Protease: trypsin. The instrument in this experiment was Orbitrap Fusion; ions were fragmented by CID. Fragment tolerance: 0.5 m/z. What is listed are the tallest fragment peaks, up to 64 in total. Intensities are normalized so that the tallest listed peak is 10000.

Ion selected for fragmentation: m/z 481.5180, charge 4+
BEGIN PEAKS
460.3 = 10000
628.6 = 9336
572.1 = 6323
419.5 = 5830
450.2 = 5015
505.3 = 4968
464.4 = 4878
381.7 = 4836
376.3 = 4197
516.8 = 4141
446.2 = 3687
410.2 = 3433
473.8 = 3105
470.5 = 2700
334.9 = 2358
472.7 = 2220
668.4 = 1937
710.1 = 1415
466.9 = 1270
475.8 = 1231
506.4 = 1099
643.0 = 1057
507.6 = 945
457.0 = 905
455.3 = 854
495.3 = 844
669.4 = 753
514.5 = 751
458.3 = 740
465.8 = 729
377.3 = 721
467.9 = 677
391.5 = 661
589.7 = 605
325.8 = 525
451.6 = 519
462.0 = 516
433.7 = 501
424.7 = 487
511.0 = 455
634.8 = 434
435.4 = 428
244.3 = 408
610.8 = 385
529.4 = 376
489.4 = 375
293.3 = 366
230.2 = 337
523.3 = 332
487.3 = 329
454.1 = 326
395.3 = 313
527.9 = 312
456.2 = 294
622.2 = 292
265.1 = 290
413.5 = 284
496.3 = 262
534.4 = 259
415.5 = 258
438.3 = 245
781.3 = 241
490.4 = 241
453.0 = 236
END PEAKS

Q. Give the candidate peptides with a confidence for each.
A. [TMT6plex]-QHPQAHVDIYEK[TMT6plex], probability 99%

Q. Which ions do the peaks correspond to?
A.
- y3(2+), 334.9
- y1, 376.3
- y1 iso1, 377.3
- b8(3+), 381.7
- b9(3+), 419.5
- b10(3+), 473.8
- b2, 495.3
- b2 iso1, 496.3
- y2, 505.3
- y2 iso1, 506.4
- b8(2+), 572.1
- b9(2+), 628.6
- y3, 668.4
- y3 iso1, 669.4
- b10(2+), 710.1

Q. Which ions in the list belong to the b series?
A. b2, b8, b9 and b10.

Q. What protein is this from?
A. Isoform 3 of NADPH:adrenodoxin oxidoreductase, mitochondrial (FDXR, P22570-3), residues 102 to 113 (not unique: other genes encoding it, 1).

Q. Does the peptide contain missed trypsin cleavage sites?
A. No.